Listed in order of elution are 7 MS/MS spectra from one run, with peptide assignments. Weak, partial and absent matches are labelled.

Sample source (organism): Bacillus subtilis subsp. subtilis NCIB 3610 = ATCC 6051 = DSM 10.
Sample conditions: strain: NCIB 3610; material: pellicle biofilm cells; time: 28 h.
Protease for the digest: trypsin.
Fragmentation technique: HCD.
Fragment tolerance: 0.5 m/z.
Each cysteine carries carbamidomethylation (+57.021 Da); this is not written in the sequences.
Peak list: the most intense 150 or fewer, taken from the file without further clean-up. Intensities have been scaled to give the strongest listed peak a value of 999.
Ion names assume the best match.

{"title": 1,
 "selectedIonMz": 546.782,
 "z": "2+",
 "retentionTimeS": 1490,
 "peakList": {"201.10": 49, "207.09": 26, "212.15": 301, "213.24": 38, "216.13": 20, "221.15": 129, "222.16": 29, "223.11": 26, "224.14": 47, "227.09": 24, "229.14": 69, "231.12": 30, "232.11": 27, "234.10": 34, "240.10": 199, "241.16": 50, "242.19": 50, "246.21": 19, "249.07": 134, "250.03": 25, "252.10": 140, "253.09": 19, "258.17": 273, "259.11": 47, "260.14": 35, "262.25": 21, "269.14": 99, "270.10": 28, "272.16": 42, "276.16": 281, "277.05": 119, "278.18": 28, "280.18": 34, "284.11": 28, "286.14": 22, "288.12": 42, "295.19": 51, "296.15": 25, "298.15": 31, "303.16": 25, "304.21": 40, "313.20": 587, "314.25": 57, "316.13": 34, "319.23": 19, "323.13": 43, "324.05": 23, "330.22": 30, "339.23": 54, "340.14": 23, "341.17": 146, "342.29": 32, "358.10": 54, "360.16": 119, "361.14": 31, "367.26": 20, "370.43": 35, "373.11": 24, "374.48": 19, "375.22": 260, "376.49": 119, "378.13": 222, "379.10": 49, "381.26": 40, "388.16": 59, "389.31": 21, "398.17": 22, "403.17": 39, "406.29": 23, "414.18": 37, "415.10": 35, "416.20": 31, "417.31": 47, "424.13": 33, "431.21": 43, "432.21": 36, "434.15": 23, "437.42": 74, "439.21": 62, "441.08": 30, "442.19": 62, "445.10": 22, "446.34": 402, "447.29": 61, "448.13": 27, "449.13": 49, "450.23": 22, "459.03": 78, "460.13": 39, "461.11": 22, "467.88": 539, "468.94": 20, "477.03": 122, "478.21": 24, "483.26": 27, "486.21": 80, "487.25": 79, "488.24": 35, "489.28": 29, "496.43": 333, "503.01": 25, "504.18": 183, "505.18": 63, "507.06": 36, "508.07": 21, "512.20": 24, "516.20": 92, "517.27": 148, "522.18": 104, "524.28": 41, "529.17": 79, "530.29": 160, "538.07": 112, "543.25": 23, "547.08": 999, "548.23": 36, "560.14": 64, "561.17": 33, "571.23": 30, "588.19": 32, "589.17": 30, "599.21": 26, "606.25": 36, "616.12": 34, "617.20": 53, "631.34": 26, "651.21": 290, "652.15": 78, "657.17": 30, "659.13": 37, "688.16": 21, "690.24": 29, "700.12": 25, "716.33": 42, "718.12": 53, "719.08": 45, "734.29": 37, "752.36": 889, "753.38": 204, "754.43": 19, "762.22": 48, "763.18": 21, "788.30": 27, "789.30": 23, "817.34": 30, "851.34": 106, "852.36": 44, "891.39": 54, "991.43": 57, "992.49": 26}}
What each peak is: no ion series assigned
Suggested sequence: unassigned

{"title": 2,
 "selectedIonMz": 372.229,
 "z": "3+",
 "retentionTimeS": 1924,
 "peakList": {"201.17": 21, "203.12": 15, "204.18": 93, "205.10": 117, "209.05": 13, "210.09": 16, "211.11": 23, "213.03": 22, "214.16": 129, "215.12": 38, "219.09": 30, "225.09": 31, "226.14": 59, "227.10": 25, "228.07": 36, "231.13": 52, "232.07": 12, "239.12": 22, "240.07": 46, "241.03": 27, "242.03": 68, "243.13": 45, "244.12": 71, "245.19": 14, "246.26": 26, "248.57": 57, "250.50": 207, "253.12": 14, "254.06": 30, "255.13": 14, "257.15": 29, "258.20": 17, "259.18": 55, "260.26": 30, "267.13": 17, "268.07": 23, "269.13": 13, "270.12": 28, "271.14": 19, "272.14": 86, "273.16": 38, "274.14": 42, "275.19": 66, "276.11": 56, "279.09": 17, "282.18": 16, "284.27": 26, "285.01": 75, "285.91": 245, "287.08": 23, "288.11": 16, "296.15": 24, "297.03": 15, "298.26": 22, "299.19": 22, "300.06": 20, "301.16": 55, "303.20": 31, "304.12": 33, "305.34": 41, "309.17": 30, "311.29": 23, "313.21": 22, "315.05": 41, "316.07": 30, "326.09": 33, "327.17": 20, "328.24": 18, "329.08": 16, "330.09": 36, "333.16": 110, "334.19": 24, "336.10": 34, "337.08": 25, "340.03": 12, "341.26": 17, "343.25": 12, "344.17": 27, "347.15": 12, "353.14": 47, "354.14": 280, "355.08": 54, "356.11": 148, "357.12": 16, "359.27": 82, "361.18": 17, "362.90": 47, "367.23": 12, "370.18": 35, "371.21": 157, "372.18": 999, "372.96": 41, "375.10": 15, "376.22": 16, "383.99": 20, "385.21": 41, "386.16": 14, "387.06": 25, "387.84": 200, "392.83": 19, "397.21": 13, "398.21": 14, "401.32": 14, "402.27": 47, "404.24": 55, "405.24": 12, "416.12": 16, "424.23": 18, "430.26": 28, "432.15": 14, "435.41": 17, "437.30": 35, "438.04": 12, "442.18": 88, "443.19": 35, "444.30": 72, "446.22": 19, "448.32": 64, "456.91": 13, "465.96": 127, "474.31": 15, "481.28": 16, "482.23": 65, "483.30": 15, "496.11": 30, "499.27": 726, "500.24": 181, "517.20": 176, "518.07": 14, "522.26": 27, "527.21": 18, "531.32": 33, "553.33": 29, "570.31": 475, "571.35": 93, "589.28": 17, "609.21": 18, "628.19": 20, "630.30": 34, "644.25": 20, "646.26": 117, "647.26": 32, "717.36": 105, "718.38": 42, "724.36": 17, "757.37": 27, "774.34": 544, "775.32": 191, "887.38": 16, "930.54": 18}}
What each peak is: 303.20 = y(2); 402.27 = y(3); 499.27 = y(4); 570.31 = y(5); 285.91 = y(5)++; 717.36 = y(6); 359.27 = y(6)++; 774.34 = y(7); 387.84 = y(7)++; 930.54 = y(9); 465.96 = y(9)++; 242.03 = b(3); 341.26 = b(4); 482.23 = y(4)-NH3; 214.16 = a(3); 483.30 = y(4)-NH3 isotope; 500.24 = y(4) isotope; 571.35 = y(5) isotope; 718.38 = y(6) isotope; 775.32 = y(7) isotope
Suggested sequence: ALGVGFAPVRK
Conf.: 99%

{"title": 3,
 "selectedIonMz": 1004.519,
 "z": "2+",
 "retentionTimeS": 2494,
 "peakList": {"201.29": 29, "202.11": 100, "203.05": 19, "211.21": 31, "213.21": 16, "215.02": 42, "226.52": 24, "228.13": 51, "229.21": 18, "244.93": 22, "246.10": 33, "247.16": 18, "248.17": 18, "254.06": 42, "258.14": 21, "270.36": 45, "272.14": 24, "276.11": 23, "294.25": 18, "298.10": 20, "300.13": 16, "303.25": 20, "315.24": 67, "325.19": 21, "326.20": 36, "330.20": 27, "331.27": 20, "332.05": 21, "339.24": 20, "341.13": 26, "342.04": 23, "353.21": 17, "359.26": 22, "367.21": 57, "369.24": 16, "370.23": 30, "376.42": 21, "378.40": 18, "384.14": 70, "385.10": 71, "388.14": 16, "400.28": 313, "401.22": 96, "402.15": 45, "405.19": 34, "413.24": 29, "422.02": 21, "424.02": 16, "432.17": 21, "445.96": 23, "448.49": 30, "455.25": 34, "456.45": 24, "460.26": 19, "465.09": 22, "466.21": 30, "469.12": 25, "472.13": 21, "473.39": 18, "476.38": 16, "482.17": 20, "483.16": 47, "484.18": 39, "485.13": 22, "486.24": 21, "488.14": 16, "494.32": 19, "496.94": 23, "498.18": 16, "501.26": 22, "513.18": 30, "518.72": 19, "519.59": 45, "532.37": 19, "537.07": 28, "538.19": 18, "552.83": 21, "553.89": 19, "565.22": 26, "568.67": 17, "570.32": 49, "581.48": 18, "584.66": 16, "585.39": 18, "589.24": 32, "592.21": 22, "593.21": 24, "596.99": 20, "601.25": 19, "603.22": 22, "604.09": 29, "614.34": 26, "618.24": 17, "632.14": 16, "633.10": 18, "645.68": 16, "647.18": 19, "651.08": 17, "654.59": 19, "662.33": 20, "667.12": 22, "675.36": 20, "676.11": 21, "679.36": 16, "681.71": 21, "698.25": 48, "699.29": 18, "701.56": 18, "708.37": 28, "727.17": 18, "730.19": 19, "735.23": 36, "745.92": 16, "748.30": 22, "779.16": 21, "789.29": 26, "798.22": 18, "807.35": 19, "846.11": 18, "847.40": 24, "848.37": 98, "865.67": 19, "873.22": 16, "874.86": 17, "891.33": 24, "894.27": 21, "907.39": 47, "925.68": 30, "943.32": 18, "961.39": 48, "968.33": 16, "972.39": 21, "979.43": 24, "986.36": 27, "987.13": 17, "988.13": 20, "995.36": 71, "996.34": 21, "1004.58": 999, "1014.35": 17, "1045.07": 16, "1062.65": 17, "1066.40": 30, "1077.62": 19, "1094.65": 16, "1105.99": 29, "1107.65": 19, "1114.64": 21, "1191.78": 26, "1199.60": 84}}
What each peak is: 246.10 = y(2); 303.25 = y(3); 400.28 = y(4); 513.18 = y(5); 570.32 = y(6); 698.25 = y(8); 228.13 = b(2); 359.26 = b(3); 488.14 = b(4); 603.22 = b(5); 807.35 = b(7); 894.27 = b(8); 995.36 = b(9); 341.13 = b(3)-H2O; 789.29 = b(7)-H2O; 460.26 = a(4); 401.22 = y(4) isotope; 699.29 = y(8) isotope; 996.34 = b(9) isotope
Suggested sequence: KVMEDGFSTSGGLGAGLPGVK with an M+1 precursor
Conf.: 99%

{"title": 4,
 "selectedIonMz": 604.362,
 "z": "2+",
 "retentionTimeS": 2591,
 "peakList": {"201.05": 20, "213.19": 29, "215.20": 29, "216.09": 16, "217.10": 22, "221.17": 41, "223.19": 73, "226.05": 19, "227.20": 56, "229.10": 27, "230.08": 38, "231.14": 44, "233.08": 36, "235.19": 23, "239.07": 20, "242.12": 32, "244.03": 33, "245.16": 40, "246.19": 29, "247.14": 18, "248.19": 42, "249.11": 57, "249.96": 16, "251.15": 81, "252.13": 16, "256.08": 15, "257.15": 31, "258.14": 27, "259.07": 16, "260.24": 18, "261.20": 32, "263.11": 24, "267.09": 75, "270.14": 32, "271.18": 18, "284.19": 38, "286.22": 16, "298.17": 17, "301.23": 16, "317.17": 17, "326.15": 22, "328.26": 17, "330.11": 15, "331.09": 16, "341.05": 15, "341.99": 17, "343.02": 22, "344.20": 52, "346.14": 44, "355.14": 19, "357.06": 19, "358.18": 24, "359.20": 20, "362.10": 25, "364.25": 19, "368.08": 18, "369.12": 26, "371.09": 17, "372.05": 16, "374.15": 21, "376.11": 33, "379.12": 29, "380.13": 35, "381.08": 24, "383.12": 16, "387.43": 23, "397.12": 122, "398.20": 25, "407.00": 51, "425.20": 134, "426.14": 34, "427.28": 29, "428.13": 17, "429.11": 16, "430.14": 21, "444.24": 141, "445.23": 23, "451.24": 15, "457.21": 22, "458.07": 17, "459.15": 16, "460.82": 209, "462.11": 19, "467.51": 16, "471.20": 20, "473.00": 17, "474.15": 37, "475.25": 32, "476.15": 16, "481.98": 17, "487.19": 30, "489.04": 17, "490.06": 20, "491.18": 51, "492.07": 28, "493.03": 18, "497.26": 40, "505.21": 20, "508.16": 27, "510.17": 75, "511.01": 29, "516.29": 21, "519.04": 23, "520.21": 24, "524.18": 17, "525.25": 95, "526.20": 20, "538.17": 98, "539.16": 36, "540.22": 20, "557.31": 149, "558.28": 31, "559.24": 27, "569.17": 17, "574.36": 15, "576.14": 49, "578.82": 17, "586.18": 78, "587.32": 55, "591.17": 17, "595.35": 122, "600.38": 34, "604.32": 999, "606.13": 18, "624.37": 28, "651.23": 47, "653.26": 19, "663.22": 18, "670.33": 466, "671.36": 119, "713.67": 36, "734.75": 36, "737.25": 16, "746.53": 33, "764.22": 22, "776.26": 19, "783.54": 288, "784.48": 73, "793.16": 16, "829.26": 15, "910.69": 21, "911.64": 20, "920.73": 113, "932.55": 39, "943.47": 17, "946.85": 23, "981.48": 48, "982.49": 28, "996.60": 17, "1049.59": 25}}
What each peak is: 444.24 = y(4); 557.31 = y(5); 670.33 = y(6); 783.54 = y(7); 920.73 = y(8); 460.82 = y(8)++; 1049.59 = y(9); 525.25 = y(9)++; 576.14 = y(10)++; 425.20 = b(4); 538.17 = b(5); 651.23 = b(6); 407.00 = b(4)-H2O; 520.21 = b(5)-H2O; 397.12 = a(4); 595.35 = precursor-H2O++; 426.14 = b(4) isotope; 445.23 = y(4) isotope; 539.16 = b(5) isotope; 558.28 = y(5) isotope; 671.36 = y(6) isotope; 784.48 = y(7) isotope
Suggested sequence: GTEHILLGLVR
Conf.: 99%

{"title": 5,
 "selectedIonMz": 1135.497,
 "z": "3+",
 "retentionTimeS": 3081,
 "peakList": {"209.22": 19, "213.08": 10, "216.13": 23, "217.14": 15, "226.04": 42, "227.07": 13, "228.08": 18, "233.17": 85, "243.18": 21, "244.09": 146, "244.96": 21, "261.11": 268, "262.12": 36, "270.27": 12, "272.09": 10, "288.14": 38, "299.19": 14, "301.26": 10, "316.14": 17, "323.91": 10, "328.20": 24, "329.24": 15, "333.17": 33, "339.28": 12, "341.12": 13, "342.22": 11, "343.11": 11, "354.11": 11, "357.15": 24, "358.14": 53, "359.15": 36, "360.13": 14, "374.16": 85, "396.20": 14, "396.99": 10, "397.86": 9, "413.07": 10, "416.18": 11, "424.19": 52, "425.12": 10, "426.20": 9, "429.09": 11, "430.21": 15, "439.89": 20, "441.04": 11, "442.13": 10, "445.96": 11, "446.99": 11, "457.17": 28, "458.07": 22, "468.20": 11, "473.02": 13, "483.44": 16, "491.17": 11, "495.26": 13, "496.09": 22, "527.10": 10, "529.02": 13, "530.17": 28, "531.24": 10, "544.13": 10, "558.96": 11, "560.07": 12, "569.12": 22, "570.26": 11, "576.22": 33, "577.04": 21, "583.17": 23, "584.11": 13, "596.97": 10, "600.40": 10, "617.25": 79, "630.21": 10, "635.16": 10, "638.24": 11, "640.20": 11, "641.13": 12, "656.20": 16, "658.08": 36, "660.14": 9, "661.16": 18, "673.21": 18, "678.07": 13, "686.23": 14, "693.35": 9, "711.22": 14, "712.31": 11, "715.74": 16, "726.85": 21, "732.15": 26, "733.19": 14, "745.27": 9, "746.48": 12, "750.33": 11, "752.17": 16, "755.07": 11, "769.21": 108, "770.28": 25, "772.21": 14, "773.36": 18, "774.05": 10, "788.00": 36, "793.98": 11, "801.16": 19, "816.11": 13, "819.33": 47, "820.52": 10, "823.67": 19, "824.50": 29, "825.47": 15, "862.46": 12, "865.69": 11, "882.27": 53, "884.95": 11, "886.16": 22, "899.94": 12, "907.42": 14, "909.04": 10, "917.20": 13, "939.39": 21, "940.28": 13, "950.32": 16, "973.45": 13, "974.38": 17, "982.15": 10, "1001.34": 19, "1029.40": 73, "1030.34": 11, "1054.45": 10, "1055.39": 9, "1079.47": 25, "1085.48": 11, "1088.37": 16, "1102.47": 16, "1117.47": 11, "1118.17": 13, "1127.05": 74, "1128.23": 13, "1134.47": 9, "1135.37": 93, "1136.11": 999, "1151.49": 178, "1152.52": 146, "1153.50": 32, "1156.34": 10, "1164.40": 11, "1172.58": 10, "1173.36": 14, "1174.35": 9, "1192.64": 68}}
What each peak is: 333.17 = y(2); 496.09 = y(3); 583.17 = y(4); 824.50 = y(6); 939.39 = y(7); 1054.45 = y(8); 1151.49 = y(9); 576.22 = y(9)++; 788.00 = y(12)++; 1127.05 = y(18)++; 244.09 = b(2); 358.14 = b(3); 457.17 = b(4); 544.13 = b(5); 226.04 = b(2)-H2O; 216.13 = a(2); 825.47 = y(6) isotope; 940.28 = y(7) isotope
Suggested sequence: NENVSNPMQ[+0.9840]HYDLSEAPYYPDDLQSYWK
Conf.: 45%
Lower-ranked matches: NENVSN[+0.9840]PMQHYDLSEAPYYPDDLQSYWK - 20%; NEN[+0.9840]VSNPMQHYDLSEAPYYPDDLQSYWK - 20%; N[+0.9840]ENVSNPMQHYDLSEAPYYPDDLQSYWK - 5%
Positional isomers that this scan does not fully resolve.

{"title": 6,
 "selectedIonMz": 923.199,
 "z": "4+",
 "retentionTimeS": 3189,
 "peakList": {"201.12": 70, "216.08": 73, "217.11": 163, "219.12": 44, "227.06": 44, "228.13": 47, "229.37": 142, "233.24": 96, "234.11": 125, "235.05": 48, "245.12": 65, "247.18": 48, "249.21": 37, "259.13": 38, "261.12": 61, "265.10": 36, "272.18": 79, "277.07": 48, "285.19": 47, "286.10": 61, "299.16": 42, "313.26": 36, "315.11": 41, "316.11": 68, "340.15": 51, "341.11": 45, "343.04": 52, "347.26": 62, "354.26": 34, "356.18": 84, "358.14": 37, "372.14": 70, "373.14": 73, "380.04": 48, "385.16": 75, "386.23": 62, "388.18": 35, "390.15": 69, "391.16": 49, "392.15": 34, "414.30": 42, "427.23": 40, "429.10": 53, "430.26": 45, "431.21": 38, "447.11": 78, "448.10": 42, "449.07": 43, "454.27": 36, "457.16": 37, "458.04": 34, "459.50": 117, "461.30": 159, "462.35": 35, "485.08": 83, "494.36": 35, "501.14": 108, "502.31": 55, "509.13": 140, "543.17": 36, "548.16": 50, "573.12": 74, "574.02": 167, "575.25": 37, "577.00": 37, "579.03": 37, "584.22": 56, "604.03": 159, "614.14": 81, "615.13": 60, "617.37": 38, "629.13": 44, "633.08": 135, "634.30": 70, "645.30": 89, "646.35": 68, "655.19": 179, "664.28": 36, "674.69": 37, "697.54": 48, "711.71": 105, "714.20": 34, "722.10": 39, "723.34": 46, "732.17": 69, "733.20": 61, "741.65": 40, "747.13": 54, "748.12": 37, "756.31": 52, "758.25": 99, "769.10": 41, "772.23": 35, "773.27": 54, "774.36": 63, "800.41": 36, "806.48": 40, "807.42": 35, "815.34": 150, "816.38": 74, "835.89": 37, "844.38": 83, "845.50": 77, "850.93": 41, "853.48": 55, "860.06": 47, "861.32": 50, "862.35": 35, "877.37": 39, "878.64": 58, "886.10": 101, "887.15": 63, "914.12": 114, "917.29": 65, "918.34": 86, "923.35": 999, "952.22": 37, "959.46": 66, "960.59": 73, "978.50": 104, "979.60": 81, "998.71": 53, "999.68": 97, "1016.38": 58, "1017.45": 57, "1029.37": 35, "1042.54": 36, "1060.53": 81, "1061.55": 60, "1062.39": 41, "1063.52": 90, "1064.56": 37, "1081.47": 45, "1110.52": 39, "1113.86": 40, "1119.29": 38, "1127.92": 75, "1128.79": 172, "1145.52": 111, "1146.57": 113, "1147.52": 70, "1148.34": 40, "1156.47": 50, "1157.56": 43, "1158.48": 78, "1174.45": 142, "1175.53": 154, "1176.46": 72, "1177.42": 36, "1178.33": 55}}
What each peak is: 272.18 = y(2); 385.16 = y(3); 548.16 = y(4); 758.25 = y(6); 815.34 = y(7); 978.50 = y(8); 372.14 = b(3); 501.14 = b(4); 614.14 = b(5); 800.41 = b(6); 457.16 = b(7)++; 886.10 = b(15)++; 1127.92 = b(19)++; 1063.52 = b(18)++ or y(27)+++; 816.38 = y(7) isotope; 979.60 = y(8) isotope
Suggested sequence: AYHEIWLDEERVAGTPEEEVEPMYGPLYLPR with an M+1 precursor
Conf.: 99%

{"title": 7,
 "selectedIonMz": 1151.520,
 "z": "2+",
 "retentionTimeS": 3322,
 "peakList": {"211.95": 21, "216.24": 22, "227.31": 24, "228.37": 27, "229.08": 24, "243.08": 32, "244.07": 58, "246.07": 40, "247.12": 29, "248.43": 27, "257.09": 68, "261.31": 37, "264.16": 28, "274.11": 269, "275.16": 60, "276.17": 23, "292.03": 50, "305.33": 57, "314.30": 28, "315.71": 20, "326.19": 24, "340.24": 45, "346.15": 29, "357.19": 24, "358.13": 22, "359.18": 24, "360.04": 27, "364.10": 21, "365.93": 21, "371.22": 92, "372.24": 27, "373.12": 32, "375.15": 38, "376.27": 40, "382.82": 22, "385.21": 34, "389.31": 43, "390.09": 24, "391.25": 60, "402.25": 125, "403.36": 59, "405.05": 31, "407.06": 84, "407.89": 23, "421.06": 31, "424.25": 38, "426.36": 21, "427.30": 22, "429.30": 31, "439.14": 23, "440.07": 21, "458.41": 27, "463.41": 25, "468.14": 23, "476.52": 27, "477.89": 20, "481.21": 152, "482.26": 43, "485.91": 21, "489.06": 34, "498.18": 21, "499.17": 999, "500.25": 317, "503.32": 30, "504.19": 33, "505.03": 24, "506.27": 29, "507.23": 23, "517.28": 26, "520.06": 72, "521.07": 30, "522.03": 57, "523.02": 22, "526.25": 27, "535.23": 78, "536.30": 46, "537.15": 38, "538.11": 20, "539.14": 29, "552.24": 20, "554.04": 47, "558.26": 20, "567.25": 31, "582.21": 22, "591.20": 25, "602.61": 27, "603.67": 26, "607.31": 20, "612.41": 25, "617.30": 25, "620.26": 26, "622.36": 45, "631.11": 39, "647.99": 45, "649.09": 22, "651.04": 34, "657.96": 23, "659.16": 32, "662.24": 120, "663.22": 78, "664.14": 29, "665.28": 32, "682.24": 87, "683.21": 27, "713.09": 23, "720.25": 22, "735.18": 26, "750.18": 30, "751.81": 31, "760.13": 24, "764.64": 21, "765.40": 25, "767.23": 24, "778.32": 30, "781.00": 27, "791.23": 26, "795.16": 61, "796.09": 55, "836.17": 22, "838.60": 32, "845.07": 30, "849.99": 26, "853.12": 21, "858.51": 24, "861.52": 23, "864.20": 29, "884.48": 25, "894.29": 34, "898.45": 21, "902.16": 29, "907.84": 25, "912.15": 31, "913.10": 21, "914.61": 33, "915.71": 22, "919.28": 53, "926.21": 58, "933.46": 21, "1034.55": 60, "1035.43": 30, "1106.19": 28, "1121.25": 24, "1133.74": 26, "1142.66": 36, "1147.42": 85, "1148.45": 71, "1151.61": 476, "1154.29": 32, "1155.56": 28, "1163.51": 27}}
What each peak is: 402.25 = y(4); 499.17 = y(5); 662.24 = y(6); 791.23 = y(7); 919.28 = y(8); 1147.42 = y(10); 274.11 = b(2); 405.05 = b(3); 520.06 = b(4); 795.16 = b(6); 926.21 = b(7); 1154.29 = b(9); 481.21 = y(5)-H2O; 631.11 = b(5)-NH3; 246.07 = a(2); 767.23 = a(6); 482.26 = y(5)-H2O isotope; 500.25 = y(5) isotope; 521.07 = b(4) isotope; 1148.45 = y(10) isotope
Suggested sequence: ICMDQFMVELDQEYPPGTK with an M+1 precursor
Conf.: 99%